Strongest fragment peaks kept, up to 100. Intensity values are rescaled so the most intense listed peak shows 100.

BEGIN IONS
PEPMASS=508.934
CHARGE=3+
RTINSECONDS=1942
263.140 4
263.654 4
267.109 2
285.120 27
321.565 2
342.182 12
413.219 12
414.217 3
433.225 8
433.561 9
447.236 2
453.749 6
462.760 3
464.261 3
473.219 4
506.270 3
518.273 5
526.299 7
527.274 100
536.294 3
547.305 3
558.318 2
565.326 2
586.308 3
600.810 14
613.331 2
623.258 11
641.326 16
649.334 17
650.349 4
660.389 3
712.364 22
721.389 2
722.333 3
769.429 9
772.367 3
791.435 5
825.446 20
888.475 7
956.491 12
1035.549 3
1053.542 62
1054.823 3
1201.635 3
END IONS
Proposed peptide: NLPFPMLADIKHE [0.50]; or NLPFPMLADLKHE [0.50]
Leucine and isoleucine cannot be told apart here.
Measured neutral mass: 1523.780 Da
Ion assignments (best match): y2 at 285.12; y3 at 413.22; y4 at 526.30; y4 2+ at 263.65; y5 at 641.33; y6 at 712.36; y7 at 825.45; y8 at 956.49; y9 at 1053.54; y9 2+ at 527.27; y10 2+ at 600.81; y11 2+ at 649.33; y11 3+ at 433.23; y2-H2O at 267.11; y9-H2O 2+ at 518.27; internal PFP at 342.18; internal PFPM at 473.22; internal PFPML at 586.31; y11 3+ 13C at 433.56

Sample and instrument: Species: Myxococcus xanthus DK 1622. The sample: strain: DK1622 background; material: cells. The peptides result from digestion with trypsin. Instrument and fragmentation method: Orbitrap Exploris 480, HCD.